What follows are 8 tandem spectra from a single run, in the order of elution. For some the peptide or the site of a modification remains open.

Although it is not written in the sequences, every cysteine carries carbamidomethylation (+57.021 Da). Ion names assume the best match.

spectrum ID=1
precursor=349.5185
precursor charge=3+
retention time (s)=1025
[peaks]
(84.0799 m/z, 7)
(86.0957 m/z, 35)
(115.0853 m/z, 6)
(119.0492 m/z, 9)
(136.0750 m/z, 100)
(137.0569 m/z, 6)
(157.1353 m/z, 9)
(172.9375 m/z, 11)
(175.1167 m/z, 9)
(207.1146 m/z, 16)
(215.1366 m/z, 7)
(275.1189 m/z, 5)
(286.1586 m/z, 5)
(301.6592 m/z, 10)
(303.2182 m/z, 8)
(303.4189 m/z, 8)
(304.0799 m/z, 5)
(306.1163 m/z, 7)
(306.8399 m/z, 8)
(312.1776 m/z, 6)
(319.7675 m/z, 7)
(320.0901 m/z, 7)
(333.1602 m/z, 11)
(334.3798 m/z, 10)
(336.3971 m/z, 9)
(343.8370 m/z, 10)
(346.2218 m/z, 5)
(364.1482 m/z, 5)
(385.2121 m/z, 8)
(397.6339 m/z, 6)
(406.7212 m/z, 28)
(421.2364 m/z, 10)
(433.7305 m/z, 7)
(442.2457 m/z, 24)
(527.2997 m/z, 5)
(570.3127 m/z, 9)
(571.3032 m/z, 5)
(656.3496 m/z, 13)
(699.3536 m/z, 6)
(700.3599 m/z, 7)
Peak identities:
| m/z | ion |
|---|---|
| 86.10 | imm(L/I) |
| 136.08 | imm(Y) |
| 175.12 | y1 |
| 207.11 | a2 |
| 343.84 | precursor-NH3(3+) |
| 346.22 | y2 |
| 406.72 | y6(2+) |
| 433.73 | y7-NH3(2+) |
| 442.25 | y7(2+) |
| 570.31 | y4 |
| 699.35 | y5 |
Proposed sequence: YALESHK[+43.0058]R
Probability correct: 85%
Other possibilities: something unlisted, 15%

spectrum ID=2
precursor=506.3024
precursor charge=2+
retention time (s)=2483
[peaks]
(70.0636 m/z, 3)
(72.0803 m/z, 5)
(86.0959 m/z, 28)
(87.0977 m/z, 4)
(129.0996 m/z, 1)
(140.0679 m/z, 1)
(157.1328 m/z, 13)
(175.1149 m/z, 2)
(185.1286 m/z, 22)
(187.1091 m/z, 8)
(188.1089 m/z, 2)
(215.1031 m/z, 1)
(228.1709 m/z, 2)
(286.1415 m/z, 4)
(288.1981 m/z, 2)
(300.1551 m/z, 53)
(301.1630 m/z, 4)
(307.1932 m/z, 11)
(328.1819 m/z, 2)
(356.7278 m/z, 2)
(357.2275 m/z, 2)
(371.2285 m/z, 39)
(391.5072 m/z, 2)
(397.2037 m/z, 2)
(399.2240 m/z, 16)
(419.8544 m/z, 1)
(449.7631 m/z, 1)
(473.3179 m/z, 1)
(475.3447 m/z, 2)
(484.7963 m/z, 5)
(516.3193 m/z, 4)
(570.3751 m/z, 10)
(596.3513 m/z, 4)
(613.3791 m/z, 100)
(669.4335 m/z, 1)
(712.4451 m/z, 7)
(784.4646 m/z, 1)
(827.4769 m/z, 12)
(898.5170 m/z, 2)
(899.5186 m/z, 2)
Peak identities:
| m/z | ion |
|---|---|
| 70.06 | imm(P) |
| 72.08 | imm(V) |
| 86.10 | imm(L/I) |
| 87.10 | imm(L/I)+i |
| 157.13 | a2 |
| 185.13 | b2 |
| 187.11 | internal-DV-CO |
| 215.10 | internal-DV |
| 286.14 | internal-ADV |
| 288.20 | y2 |
| 300.16 | b3 |
| 307.19 | y5(2+) |
| 356.73 | y6(2+) |
| 371.23 | a4 |
| 399.22 | b4 |
| 449.76 | y8(2+) |
| 516.32 | y4 |
| 596.35 | y5-NH3 |
| 613.38 | y5 |
| 712.45 | y6 |
| 827.48 | y7 |
| 898.52 | y8 |
| 899.52 | y8+i |
Proposed sequence: LADVPGK[+43.0058]IR
Probability correct: 75%
Other possibilities: something unlisted, 25%

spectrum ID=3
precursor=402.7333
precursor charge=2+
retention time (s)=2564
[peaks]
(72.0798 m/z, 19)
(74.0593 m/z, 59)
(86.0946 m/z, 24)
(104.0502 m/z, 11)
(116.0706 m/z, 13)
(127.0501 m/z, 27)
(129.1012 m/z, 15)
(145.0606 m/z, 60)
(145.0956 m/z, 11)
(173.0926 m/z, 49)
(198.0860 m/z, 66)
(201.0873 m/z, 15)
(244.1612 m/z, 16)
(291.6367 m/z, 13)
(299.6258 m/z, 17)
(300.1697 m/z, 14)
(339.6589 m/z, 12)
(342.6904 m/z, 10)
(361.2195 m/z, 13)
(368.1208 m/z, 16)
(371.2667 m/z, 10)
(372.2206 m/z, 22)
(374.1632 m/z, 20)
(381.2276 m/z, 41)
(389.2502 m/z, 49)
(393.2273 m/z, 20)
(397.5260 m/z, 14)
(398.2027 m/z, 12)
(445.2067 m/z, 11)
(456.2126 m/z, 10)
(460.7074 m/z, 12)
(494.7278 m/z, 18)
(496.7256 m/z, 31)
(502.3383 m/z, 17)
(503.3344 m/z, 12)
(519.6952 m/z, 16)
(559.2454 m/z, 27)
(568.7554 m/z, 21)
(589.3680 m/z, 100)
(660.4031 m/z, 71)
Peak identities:
| m/z | ion |
|---|---|
| 74.06 | imm(T) |
| 86.09 | imm(L/I) |
| 145.06 | b1 |
| 198.09 | b2-H2O |
| 372.22 | y3-NH3 |
| 389.25 | y3 |
| 398.20 | b4-H2O |
| 502.34 | y4 |
| 589.37 | y5 |
| 660.40 | y6 |
Proposed sequence: [+43.0058]-TASITLR
Probability correct: 90%

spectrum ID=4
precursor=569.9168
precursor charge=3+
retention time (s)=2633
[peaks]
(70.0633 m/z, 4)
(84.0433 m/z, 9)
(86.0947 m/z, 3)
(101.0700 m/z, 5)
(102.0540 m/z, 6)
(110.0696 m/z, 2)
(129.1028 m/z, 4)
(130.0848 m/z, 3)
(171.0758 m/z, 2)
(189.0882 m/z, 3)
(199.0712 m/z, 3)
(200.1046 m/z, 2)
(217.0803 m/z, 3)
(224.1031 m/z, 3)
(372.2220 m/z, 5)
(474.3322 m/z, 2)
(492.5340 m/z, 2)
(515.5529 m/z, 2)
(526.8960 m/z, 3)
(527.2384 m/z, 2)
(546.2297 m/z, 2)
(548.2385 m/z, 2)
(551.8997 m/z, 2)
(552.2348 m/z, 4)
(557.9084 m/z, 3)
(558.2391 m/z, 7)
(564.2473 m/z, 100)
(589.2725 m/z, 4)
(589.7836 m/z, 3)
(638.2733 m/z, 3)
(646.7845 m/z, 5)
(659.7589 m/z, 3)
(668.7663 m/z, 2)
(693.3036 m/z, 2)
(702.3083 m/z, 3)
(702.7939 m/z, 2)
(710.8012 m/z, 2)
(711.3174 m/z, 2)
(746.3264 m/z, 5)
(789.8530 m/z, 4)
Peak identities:
| m/z | ion |
|---|---|
| 70.06 | imm(P) |
| 84.04 | imm(E-H2O) |
| 86.09 | imm(L/I) |
| 101.07 | imm(Q) |
| 102.05 | a1 |
| 110.07 | imm(H) |
| 129.10 | y1-H2O |
| 130.08 | y1-NH3 |
| 189.09 | a2 |
| 199.07 | b2-H2O |
| 217.08 | b2 |
| 372.22 | y4 |
| 526.90 | y15(3+) |
| 564.25 | precursor-NH3(3+) |
| 589.27 | y11(2+) |
| 638.27 | y12-NH3(2+) |
| 646.78 | y12(2+) |
| 659.76 | b12-H2O(2+) |
| 668.77 | b12(2+) |
| 702.31 | y13-NH3(2+) |
| 710.80 | y13(2+) |
| 746.33 | y14(2+) |
| 789.85 | y15(2+) |
Proposed sequence: ESAQDGMSIELHPGAK with a calcium ion in place of two protons (+37.947 Da); the site is not settled
Probability correct: 40%
Other possibilities: something unlisted, 60%

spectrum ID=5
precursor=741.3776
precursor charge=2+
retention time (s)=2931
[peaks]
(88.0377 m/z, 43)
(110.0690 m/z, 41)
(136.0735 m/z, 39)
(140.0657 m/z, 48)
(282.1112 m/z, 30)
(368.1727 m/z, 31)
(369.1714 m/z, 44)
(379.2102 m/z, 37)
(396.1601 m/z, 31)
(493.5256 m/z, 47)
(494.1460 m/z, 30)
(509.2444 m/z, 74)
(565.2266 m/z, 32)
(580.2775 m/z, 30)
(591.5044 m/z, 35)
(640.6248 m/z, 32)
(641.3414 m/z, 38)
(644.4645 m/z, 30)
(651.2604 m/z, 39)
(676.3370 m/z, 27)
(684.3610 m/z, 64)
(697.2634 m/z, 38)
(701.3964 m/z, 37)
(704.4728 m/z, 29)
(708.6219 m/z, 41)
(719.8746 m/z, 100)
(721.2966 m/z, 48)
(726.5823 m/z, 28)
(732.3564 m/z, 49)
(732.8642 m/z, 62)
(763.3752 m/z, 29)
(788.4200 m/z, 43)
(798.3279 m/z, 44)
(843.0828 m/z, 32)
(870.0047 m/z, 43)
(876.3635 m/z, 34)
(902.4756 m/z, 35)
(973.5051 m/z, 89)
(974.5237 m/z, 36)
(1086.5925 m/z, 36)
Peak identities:
| m/z | ion |
|---|---|
| 110.07 | imm(H) |
| 379.21 | internal-GHLA |
| 396.16 | b4 |
| 509.24 | b5 |
| 580.28 | b6 |
| 684.36 | y13(2+) |
| 701.40 | y6 |
| 732.86 | precursor-NH3(2+) |
| 788.42 | y7 |
| 902.48 | y8 |
| 973.51 | y9 |
| 1086.59 | y10 |
Proposed sequence: [+43.0058]-ASGHLANSVLEANR
Probability correct: 35%
Other possibilities: something unlisted, 65%

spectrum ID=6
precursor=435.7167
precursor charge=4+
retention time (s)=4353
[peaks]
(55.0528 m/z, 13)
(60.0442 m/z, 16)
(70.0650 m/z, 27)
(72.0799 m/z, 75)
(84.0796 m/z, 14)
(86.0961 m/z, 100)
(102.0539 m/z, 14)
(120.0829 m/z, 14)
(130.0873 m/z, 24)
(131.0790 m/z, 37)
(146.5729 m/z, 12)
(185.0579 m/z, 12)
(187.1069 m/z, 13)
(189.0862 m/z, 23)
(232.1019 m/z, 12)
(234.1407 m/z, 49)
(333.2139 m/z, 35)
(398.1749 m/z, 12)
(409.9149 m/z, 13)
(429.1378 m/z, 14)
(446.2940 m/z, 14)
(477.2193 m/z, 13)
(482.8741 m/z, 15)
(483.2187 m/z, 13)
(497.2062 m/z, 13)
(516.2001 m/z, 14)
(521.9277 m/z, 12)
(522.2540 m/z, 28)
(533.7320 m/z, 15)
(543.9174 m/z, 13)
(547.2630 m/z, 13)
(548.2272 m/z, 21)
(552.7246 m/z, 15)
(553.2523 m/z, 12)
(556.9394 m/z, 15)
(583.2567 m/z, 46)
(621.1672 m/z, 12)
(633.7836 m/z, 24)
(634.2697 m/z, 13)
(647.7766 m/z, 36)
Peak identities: none made
Proposed sequence: none found

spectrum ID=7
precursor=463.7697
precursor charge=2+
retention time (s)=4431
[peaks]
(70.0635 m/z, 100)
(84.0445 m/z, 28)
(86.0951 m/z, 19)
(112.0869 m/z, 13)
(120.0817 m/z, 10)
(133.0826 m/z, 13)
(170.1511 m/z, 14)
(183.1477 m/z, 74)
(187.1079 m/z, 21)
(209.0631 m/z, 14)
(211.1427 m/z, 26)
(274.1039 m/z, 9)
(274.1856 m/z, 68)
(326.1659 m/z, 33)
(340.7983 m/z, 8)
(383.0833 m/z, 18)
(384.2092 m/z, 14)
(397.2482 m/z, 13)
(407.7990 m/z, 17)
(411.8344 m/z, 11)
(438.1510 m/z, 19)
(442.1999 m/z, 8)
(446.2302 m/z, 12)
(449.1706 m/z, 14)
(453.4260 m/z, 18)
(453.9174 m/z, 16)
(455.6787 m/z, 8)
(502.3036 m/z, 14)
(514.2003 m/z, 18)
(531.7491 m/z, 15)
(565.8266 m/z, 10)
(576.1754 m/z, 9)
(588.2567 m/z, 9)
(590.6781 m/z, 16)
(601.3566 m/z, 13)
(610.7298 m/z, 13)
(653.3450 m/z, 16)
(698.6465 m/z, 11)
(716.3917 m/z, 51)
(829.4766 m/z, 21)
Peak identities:
| m/z | ion |
|---|---|
| 70.06 | imm(P) |
| 86.10 | imm(L/I) |
| 112.09 | imm(R-NH3) |
| 183.15 | a2 |
| 211.14 | b2 |
| 274.19 | y2 |
| 326.17 | b3 |
| 502.30 | y4 |
| 601.36 | y5 |
| 653.35 | b6 |
| 716.39 | y6 |
| 829.48 | y7 |
Proposed sequence: PLDVIDVR
Probability correct: 98%

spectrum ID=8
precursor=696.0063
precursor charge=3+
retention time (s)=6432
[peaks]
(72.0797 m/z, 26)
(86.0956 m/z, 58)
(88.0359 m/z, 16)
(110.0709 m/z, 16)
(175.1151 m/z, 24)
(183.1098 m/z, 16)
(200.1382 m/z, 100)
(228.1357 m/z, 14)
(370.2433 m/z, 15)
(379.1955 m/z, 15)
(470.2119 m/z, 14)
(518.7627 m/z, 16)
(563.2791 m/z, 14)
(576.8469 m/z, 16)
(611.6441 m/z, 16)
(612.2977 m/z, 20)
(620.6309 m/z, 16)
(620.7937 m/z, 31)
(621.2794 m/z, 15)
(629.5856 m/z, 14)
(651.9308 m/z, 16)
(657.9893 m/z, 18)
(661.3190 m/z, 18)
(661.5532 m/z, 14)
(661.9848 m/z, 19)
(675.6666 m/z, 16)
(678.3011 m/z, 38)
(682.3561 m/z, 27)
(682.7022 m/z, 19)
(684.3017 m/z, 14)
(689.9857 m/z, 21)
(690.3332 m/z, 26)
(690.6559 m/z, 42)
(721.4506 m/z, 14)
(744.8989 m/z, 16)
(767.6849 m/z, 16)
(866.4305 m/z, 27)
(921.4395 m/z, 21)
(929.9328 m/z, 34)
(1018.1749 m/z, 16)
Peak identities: none made
Proposed sequence: none found

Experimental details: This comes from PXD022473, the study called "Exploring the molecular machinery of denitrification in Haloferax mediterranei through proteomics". The sample material stems from Haloferax mediterranei ATCC 33500. Recorded for this sample: strain: R-4 (ATCC 33500); material: membrane fraction (detergent micelles); genotype: wild type; treatment: anaerobic with 50 mM nitrate (denitrifying); time: 6 days anaerobic incubation; medium: 20% salt water with 0.5% yeast extract; extract: Triton X-100 solubilised membrane proteins; method: reversed-phase peptide LC, positive ESI QTOF, Auto MS/MS. Protein digestion was performed with trypsin. The method of fragmentation was CID.